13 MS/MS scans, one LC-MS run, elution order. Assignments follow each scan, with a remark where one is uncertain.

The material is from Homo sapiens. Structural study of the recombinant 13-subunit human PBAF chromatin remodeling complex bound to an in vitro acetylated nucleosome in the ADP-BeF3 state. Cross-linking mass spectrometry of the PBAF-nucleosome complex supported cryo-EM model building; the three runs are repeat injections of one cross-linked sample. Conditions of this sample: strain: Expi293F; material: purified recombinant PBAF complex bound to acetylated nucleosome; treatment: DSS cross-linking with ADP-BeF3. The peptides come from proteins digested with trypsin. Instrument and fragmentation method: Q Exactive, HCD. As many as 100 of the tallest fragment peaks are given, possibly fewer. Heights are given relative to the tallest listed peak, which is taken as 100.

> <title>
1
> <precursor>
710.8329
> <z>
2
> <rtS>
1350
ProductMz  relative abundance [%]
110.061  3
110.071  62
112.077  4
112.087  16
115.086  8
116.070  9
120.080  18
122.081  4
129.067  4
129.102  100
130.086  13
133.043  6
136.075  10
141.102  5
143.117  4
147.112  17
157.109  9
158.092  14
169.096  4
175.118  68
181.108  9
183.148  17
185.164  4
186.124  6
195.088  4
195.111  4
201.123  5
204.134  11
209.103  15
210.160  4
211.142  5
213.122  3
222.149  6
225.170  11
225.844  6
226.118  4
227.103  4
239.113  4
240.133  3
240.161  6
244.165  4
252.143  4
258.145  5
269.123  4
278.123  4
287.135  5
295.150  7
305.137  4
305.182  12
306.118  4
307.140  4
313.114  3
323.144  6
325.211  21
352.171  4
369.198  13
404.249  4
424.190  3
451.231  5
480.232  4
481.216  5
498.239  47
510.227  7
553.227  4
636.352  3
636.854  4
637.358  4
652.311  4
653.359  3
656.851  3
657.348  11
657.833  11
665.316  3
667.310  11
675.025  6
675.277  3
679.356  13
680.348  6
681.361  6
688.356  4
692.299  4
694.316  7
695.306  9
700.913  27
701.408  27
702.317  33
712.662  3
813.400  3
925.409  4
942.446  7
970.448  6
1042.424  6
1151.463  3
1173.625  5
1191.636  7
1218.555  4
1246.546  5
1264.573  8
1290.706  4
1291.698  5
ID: RLVN(-nh3)SQC(cam)EFER
Confidence: 30%
Could also be: RLVNSQ(-nh3)C(cam)EFER (confidence 10%)
Matched peaks (first sequence): 112.087 immonium R-17, 120.080 immonium F, 133.043 immonium C(cam), 157.109 y1-18, 158.092 y1-17, 175.118 y1, 287.135 y2-17, 451.231 y3, 681.361 b6, 702.317 p-17^2, 942.446 a8, 970.448 b8, 1151.463 y9, 1218.555 a10, 1246.546 b10, 1264.573 y10

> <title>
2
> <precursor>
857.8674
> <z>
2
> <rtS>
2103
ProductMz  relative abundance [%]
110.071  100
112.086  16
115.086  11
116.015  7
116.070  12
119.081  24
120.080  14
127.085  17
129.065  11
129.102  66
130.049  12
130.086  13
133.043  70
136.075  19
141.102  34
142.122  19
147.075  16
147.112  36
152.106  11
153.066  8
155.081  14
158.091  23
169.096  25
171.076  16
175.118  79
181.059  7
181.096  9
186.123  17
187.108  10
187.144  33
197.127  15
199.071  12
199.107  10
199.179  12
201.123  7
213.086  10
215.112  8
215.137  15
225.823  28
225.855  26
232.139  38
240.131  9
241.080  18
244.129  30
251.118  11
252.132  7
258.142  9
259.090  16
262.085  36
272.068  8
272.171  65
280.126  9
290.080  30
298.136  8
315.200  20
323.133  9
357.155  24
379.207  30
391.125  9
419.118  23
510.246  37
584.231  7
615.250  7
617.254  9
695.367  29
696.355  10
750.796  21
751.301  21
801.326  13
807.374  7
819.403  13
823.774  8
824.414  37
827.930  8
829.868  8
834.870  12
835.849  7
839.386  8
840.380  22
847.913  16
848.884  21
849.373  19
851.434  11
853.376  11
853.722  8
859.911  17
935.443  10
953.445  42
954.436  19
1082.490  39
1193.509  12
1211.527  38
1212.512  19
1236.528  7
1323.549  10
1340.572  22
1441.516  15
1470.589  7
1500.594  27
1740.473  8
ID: LTC(cam)EEEEEK(cam)MFGR
Confidence: 75%
Matched peaks: 112.086 immonium R-17, 120.080 immonium F, 133.043 immonium C(cam), 158.091 y1-17, 175.118 y1, 187.144 a2, 197.127 b2-18, 215.112 y2-17, 215.137 b2, 232.139 y2, 357.155 b3-18, 379.207 y3, 391.125 TC(cam)E internal, 419.118 C(cam)EE internal, 510.246 y4, 695.367 y5, 750.796 y11^2, 751.301 y11^2 iso1, 801.326 y12^2, 807.374 y6-17, 935.443 y7-18, 953.445 y7, 1082.490 y8, 1193.509 y9-18, 1211.527 y9, 1323.549 y10-17, 1340.572 y10, 1500.594 y11

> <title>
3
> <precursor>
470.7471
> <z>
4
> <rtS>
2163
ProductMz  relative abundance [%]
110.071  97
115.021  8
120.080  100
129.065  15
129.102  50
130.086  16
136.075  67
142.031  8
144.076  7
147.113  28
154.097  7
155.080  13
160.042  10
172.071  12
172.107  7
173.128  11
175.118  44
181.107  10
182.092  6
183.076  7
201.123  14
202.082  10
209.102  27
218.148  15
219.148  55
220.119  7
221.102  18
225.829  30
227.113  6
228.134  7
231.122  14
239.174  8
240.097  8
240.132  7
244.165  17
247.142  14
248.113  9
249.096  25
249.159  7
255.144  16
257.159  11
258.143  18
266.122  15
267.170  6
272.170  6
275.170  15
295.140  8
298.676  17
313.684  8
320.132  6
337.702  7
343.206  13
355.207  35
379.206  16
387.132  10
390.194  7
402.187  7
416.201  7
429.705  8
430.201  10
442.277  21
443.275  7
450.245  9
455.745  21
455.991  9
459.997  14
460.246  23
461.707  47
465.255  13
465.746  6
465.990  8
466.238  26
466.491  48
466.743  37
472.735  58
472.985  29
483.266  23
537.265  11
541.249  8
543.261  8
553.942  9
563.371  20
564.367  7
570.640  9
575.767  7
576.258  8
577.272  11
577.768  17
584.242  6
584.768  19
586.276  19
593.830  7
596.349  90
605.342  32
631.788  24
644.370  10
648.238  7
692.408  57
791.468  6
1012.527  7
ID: (carb)-QKHQEYLNSILQHAK
Confidence: 40%
Matched peaks: 110.071 immonium H, 129.102 y1-18, 130.086 y1-17, 136.075 immonium Y, 144.076 a1, 147.113 y1, 172.071 b1, 201.123 y2-17, 218.148 y2, 272.170 a2, 298.676 y5^2, 355.207 y3, 379.206 LQH internal, 450.245 LQHA internal, 465.255 y4-18, 466.491 p-17^4, 466.743 p-17^4 iso1, 483.266 y4, 577.272 b9-18^2, 577.768 b9-17^2, 586.276 b9^2, 593.830 y10^2, 596.349 y5, 692.408 y6-17

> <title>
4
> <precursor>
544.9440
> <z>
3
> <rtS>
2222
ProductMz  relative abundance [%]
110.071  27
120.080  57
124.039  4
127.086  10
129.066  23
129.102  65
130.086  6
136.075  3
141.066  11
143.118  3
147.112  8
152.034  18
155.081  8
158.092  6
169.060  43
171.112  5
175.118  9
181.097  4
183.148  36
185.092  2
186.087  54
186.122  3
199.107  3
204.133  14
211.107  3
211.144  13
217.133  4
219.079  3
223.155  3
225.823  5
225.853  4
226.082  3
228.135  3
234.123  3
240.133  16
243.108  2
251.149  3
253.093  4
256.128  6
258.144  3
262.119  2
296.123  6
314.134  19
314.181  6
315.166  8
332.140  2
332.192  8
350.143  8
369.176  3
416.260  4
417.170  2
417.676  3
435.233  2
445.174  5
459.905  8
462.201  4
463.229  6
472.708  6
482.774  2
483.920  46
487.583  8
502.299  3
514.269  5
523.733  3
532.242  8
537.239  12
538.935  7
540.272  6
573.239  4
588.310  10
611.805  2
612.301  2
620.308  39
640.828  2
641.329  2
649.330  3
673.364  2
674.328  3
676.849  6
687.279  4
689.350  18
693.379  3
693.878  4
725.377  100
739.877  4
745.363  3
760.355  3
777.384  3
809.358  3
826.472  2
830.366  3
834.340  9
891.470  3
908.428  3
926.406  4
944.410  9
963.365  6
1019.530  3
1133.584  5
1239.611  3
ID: GPTPFN(-nh3)QNQLHQLR
Confidence: 30%
Could also be: GPTPFNQN(-nh3)QLHQLR (confidence 25%); GPTPFNQNQ(-nh3)LHQLR (confidence 10%); GPTPFNQ(-nh3)NQLHQLR (confidence 10%)
Matched peaks (first sequence): 110.071 immonium H, 120.080 immonium F, 127.086 a2, 155.081 b2, 158.092 y1-17, 175.118 y1, 228.135 a3, 256.128 b3, 416.260 y3, 459.905 y11^3, 538.935 p-18^3, 640.828 y10^2, 641.329 y10^2 iso1, 689.350 y11^2, 739.877 y12^2, 891.470 y7-17, 1019.530 y8-17, 1133.584 y9

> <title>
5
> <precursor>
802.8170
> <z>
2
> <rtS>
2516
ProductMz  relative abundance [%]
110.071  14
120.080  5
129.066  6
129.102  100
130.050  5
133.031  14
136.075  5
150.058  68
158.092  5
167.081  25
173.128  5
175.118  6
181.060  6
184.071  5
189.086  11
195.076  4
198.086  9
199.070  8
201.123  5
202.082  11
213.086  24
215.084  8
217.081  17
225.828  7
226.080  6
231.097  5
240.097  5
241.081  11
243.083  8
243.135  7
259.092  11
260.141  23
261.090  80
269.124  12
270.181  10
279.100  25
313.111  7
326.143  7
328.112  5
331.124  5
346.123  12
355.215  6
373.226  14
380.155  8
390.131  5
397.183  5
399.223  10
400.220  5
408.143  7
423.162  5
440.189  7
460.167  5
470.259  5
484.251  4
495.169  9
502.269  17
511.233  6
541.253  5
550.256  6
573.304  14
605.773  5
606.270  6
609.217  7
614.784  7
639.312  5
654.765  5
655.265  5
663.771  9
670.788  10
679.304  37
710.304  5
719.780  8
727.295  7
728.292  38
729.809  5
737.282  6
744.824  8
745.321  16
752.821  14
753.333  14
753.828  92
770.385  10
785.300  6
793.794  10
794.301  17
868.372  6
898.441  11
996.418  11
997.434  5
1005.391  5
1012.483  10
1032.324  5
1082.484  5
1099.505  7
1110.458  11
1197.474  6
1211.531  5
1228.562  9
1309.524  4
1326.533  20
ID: MKLEAS(ph)QQNSEEM
Confidence: 95%
Backbone bonds with an ion: 9 of 12; Source protein: B-cell CLL/lymphoma 7 protein family member A (BCL7A, Q4VC05); Taxon: Homo sapiens
Matched peaks: 150.058 y1, 184.071 NS-18 internal, 189.086 SE-28 internal, 199.070 SE-18 internal, 202.082 NS internal, 217.081 SE internal, 231.097 EE-28 internal, 241.081 EE-18 internal, 243.135 LE internal, 259.092 EE internal, 260.141 b2, 261.090 y2-18, 279.100 y2, 313.111 NSE-18 internal, 328.112 SEE-18 internal, 331.124 NSE internal, 346.123 SEE internal, 355.215 b3-18, 373.226 b3, 390.131 y3-18, 408.143 y3, 460.167 NSEE internal, 495.169 y4, 502.269 b4, 573.304 b5, 609.217 y5, 614.784 b11-98^2, 654.765 b11-18^2, 655.265 b11-18^2 iso1, 663.771 b11^2, 679.304 b12-98^2, 719.780 b12-17^2, 728.292 b12^2, 753.828 p-98^2, 770.385 b7-98, 794.301 p-17^2, 898.441 b8-98, 996.418 b8, 1005.391 y9-98, 1012.483 b9-98, 1032.324 y8, 1110.458 b9, 1228.562 b11-98, 1326.533 b11

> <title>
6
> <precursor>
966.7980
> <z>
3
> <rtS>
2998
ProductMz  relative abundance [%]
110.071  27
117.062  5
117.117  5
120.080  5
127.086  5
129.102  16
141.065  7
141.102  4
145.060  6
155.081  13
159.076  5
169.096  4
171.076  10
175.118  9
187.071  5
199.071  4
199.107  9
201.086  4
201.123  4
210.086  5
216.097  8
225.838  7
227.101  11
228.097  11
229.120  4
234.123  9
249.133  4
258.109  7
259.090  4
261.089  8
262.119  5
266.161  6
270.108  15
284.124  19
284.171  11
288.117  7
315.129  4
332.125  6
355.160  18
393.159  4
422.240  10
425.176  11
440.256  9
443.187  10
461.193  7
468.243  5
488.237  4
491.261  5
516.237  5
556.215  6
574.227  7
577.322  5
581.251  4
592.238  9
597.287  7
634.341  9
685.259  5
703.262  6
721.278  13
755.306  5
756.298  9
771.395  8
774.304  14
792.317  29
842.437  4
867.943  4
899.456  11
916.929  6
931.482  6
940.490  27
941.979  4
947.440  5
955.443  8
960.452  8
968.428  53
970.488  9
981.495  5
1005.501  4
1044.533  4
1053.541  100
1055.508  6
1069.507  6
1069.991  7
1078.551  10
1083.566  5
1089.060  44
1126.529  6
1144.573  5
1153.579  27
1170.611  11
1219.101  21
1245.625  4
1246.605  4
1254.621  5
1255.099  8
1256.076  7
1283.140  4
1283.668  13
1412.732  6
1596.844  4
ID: GSTSGAMEAPEPGEALELSLAGAHGHGVHK isolated at M+1
Confidence: 99%
Backbone bonds with an ion: 20 of 29; Source protein: INO80 complex subunit B (INO80B, Q9C086); Taxon: Homo sapiens
Matched peaks: 110.071 immonium H, 127.086 PG-28 internal, 129.102 y1-18, 141.102 AP-28 internal, 145.060 b2, 155.081 PG internal, 159.076 GE-28 internal, 169.096 AP internal, 187.071 GE internal, 199.107 PE-28 internal, 201.086 EA internal, 201.123 LS internal, 216.097 SGA internal, 227.101 PE internal, 228.097 b3-18, 258.109 GEA internal, 261.089 ME internal, 266.161 y2-18, 284.124 EPG internal, 284.171 y2, 315.129 b4-18, 332.125 AME internal, 355.160 PGEA internal, 440.256 y4, 443.187 b6-18, 461.193 b6, 468.243 PGEAL internal, 574.227 b7-18, 577.322 y5, 581.251 PEPGEA internal, 592.238 b7, 597.287 PGEALE internal, 634.341 y6, 703.262 b8-18, 721.278 b8, 771.395 y7, 774.304 b9-18, 792.317 b9, 842.437 y8, 899.456 y9, 931.482 y19-18^2, 940.490 y19^2, 960.452 p-18^3, 970.488 y10, 1044.533 y21-18^2, 1053.541 y21^2, 1083.566 y11, 1089.060 y22^2, 1144.573 y23-18^2, 1153.579 y23^2, 1170.611 y12, 1219.101 y24^2, 1245.625 y25-18^2, 1254.621 y25^2, 1283.140 y26^2, 1412.732 y14, 1596.844 y16

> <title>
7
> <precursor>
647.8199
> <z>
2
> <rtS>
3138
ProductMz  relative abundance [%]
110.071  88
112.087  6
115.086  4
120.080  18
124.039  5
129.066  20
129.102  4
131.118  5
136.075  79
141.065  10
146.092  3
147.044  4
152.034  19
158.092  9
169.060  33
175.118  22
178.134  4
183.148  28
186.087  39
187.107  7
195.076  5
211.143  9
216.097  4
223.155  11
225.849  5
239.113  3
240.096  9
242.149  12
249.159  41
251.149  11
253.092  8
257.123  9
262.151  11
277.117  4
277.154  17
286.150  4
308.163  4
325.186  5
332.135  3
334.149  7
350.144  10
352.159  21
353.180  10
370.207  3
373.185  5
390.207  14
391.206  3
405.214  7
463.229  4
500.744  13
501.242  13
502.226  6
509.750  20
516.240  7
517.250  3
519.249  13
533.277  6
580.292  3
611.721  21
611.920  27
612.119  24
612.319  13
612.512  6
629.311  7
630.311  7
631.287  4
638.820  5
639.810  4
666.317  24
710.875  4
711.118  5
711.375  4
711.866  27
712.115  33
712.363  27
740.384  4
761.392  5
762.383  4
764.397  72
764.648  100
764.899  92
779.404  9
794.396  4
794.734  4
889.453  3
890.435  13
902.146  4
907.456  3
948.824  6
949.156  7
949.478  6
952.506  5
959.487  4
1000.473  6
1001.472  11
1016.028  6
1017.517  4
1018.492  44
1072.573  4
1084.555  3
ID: YLQQ(-nh3)IFESQR
Confidence: 40%
Could also be: YLQ(-nh3)QIFESQR (confidence 35%)
Matched peaks (first sequence): 112.087 immonium R-17, 120.080 immonium F, 136.075 immonium Y, 158.092 y1-17, 175.118 y1, 249.159 a2, 277.154 b2, 286.150 y2-17, 353.180 LQQ(-nh3) internal, 373.185 y3-17, 390.207 y3, 405.214 b3, 500.744 y8-18^2, 501.242 y4-18, 502.226 y4-17, 509.750 y8^2, 516.240 b4, 519.249 y4, 638.820 p-18^2, 666.317 y5, 761.392 y6-18, 762.383 y6-17, 779.404 y6, 890.435 y7, 1000.473 y8-18, 1001.472 y8-17, 1018.492 y8

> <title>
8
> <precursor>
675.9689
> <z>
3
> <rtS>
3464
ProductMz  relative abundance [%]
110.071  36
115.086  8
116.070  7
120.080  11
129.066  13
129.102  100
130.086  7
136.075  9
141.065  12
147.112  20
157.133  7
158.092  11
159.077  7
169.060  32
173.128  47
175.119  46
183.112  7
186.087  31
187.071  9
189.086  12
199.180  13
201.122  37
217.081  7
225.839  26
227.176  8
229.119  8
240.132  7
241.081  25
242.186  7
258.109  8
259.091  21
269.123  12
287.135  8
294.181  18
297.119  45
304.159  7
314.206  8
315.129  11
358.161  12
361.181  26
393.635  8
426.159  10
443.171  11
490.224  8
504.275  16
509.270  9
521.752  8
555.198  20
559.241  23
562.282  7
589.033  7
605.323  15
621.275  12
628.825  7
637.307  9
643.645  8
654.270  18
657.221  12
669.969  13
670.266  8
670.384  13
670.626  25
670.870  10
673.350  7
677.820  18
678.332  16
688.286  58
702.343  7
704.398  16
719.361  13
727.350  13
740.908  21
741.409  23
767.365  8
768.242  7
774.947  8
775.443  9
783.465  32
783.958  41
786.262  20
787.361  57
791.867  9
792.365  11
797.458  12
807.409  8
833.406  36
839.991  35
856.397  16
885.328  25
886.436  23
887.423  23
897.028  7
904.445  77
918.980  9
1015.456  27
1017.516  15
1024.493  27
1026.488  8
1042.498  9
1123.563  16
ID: EGQEEVLKEVVES(ph)EGER
Confidence: 99%
Backbone bonds with an ion: 14 of 16; Source protein: SWI/SNF complex subunit SMARCC2 (SMARCC2, Q8TAQ2); Taxon: Homo sapiens
Matched peaks: 158.092 y1-17, 159.077 a2, 169.060 b2-18, 175.119 y1, 187.071 b2, 287.135 a3, 297.119 b3-18, 304.159 y2, 315.129 b3, 358.161 EEV internal, 361.181 y3, 393.635 y6^2, 426.159 b4-18, 443.171 y7^2, 490.224 y4, 521.752 b9^2, 555.198 b5-18, 559.241 y5-98, 562.282 b10-18^2, 621.275 y10^2, 628.825 y11-98^2, 654.270 b6-18, 657.221 y5, 669.969 p-18^3, 677.820 y11^2, 688.286 y6-98, 727.350 y12^2, 767.365 b7-18, 768.242 y6-18, 786.262 y6, 787.361 y7-98, 791.867 y13^2, 792.365 y13^2 iso1, 807.409 y14-98^2, 856.397 y14^2, 885.328 y7, 886.436 y8-98, 1015.456 y9-98, 1024.493 b9-18, 1042.498 b9, 1123.563 b10-18

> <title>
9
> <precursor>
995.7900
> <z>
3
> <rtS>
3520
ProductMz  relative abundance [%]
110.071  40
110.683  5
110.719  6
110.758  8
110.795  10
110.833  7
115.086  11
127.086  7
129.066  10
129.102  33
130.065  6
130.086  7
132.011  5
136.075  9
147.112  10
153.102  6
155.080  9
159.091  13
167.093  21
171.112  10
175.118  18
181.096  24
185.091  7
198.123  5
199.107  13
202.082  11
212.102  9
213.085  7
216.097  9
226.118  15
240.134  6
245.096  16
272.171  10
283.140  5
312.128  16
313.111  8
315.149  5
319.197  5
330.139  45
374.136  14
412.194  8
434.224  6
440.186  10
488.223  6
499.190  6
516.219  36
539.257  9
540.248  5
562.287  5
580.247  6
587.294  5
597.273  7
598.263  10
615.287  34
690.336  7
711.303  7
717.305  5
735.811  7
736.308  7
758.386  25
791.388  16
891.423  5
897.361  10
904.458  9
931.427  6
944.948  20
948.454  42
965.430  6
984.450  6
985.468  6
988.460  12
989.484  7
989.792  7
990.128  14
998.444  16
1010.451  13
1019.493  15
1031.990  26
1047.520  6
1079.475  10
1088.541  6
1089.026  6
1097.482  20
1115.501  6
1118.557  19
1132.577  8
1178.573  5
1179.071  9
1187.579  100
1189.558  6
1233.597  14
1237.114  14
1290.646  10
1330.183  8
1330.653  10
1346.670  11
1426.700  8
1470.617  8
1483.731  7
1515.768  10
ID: TSNHVGN(deam)GEISPM(ox)EPQGTLDITQQDTAK
Confidence: 98%
Backbone bonds with an ion: 17 of 27; Source protein: AT-rich interactive domain-containing protein 2 (ARID2, Q68CP9); Taxon: Homo sapiens
Matched peaks: 110.071 immonium H, 129.102 y1-18, 130.086 y1-17, 147.112 y1, 283.140 PQG internal, 319.197 y3, 374.136 PM(ox)E internal, 412.194 a4, 434.224 y4, 440.186 b4, 539.257 b5, 540.248 b11-18^2, 562.287 y5, 690.336 y6, 711.303 b7, 735.811 b14^2, 736.308 b14^2 iso1, 758.386 y14^2, 791.388 y7, 897.361 b9, 904.458 y8, 944.948 y17^2, 988.460 y18^2, 989.792 p-18^3, 990.128 p-17^3, 1010.451 b10, 1019.493 y9, 1079.475 b11-18, 1097.482 b11, 1132.577 y10, 1290.646 y12, 1470.617 b14, 1515.768 y14

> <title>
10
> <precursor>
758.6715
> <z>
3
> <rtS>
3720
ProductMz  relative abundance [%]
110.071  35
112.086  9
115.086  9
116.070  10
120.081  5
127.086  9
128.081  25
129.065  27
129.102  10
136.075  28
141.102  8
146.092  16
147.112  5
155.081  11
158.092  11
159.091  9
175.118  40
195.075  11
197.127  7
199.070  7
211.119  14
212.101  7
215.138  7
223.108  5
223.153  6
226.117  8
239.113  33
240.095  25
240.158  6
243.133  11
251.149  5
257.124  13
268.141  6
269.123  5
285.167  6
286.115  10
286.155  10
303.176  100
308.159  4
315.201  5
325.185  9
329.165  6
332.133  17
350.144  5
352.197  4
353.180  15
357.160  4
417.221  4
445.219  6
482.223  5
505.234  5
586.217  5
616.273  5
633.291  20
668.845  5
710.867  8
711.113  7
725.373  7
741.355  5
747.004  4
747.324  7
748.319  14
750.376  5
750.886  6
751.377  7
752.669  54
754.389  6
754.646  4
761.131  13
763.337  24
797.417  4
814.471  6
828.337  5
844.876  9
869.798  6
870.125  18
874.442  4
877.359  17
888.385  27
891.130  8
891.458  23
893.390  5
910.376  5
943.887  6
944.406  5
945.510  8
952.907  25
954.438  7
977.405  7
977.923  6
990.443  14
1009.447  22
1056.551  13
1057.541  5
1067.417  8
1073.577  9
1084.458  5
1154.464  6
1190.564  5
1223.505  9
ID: QQIESYPTDSILEDQSDQR and a sodium ion in place of a proton (+21.982 Da), position not fixed by the fragments
Confidence: 90%
Source protein: SWI/SNF-related matrix-associated actin-dependent regulator of chromatin subfamily B member 1 (SMARCB1, Q12824); Taxon: Homo sapiens
Matched peaks: 112.086 immonium R-17, 136.075 immonium Y, 158.092 y1-17, 175.118 y1, 215.138 IE-28 internal, 239.113 b2-18, 240.095 b2-17, 243.133 IE internal, 257.124 b2, 285.167 y2-18, 303.176 y2, 352.197 b3-18, 353.180 b3-17, 482.223 b4-17, 505.234 y4, 616.273 y5-17, 633.291 y5, 748.319 y6, 752.669 p-18^3, 763.337 y13^2, 844.876 y14^2, 877.359 y7, 888.385 y15^2, 952.907 y16^2, 990.443 y8, 1009.447 y17^2, 1067.417 b9-17, 1084.458 b9, 1154.464 b10-17, 1190.564 y10

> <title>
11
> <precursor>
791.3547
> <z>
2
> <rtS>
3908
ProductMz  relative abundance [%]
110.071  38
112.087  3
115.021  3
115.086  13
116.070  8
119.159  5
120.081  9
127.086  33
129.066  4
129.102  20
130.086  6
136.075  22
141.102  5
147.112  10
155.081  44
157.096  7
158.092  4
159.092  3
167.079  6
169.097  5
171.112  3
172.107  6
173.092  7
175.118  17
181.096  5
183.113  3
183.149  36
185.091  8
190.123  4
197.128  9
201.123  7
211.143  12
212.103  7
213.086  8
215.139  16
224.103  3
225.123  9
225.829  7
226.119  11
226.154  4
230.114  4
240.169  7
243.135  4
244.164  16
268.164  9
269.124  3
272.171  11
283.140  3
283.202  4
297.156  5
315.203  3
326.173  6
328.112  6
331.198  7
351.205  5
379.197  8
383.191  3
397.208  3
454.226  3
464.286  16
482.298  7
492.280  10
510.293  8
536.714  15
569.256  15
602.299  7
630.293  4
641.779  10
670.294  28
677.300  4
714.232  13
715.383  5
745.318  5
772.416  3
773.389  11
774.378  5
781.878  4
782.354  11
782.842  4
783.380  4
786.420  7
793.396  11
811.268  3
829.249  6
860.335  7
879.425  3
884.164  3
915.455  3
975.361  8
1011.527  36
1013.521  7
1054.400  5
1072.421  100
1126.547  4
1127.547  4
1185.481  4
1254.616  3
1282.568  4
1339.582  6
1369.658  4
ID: ELGPLPDDDD(-h2o)MASPK
Confidence: 65%
Could also be: ELGPLPDDD(-h2o)DMASPK (confidence 15%)
Matched peaks (first sequence): 129.102 y1-18, 130.086 y1-17, 147.112 y1, 215.139 a2, 225.123 b2-18, 226.154 y2-18, 243.135 b2, 244.164 y2, 268.164 LGP internal, 326.173 LPD internal, 328.112 PDD internal, 331.198 y3, 379.197 b4-18, 397.208 b4, 482.298 a5, 492.280 b5-18, 510.293 b5, 536.714 y10^2, 630.293 y6, 641.779 y12^2, 670.294 y13^2, 745.318 y7, 782.354 p-18^2, 782.842 p-17^2, 860.335 y8, 975.361 y9, 1054.400 y10-18, 1072.421 y10, 1282.568 y12, 1339.582 y13

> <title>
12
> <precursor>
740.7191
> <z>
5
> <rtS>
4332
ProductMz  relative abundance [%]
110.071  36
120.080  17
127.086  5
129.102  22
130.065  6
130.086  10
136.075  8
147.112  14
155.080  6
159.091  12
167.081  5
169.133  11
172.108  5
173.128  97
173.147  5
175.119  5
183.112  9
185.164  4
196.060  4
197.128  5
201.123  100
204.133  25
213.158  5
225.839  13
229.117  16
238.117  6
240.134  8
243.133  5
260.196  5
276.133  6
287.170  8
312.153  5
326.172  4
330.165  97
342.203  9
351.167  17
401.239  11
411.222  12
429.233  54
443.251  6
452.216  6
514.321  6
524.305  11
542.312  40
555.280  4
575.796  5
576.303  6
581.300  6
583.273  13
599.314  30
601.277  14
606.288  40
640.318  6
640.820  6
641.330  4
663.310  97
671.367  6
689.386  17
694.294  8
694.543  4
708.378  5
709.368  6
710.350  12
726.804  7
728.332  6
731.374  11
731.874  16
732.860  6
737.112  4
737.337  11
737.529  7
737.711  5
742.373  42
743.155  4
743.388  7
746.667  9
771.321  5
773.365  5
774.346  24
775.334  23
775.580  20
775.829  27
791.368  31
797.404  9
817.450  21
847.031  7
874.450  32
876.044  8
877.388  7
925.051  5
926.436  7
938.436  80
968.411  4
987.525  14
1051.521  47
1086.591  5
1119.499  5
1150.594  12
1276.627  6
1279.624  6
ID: EKEDVPVEM(ox)SN(deam)GEPGC(cam)HYFEQLHYNDMWLK isolated at M+1
Confidence: 65%
Matched peaks: 110.071 immonium H, 120.080 immonium F, 129.102 y1-18, 130.086 y1-17, 136.075 immonium Y, 147.112 y1, 159.091 immonium W, 240.134 b2-18, 260.196 y2, 583.273 b5-18, 601.277 b5, 737.112 p-17^5, 746.667 y17^3, 771.321 b14-17^2, 797.404 b7, 847.031 y20^3, 876.044 y21^3, 925.051 y22^3, 926.436 b8, 1119.499 y17^2

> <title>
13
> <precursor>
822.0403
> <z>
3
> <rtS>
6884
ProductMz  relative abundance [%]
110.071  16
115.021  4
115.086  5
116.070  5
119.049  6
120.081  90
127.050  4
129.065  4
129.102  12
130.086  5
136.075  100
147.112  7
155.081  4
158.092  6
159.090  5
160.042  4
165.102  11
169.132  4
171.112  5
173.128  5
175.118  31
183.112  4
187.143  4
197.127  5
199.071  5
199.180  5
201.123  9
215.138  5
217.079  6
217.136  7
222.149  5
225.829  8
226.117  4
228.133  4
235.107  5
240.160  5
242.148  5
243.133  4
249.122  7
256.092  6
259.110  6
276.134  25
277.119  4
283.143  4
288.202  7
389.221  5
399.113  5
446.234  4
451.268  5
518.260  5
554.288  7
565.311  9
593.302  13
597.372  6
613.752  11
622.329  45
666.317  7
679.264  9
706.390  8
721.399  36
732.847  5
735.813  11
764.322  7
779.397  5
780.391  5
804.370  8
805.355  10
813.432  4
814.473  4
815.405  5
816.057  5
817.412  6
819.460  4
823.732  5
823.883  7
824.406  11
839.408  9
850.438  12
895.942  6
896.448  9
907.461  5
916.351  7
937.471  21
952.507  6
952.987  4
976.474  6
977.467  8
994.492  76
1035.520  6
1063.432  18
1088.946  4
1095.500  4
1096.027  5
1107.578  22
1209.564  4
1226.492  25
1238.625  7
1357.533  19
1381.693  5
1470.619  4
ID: FQLED(-h2o)DGEFYMIGSEVGNYLR
Confidence: 35%
Could also be: FQLEDD(-h2o)GEFYMIGSEVGNYLR (confidence 35%); FQLEDDGE(-h2o)FYMIGSEVGNYLR (confidence 15%)
Source protein: SWI/SNF-related matrix-associated actin-dependent regulator of chromatin subfamily B member 1 (SMARCB1, Q12824); Taxon: Homo sapiens
Matched peaks (first sequence): 120.081 immonium F, 136.075 immonium Y, 158.092 y1-17, 171.112 IG internal, 175.118 y1, 199.071 SE-18 internal, 215.138 LE-28 internal, 217.079 SE internal, 242.148 QL internal, 243.133 LE internal, 249.122 EF-28 internal, 259.110 b2-17, 276.134 b2, 277.119 EF internal, 288.202 y2, 389.221 b3, 399.113 ED(-h2o)DG internal, 451.268 y3, 518.260 b4, 554.288 y10^2, 565.311 y4, 622.329 y5, 721.399 y6, 839.408 y14^2, 850.438 y7, 937.471 y8, 976.474 y9-18, 977.467 y9-17, 994.492 y9, 1063.432 b9, 1107.578 y10, 1226.492 b10, 1238.625 y11, 1357.533 b11, 1470.619 b12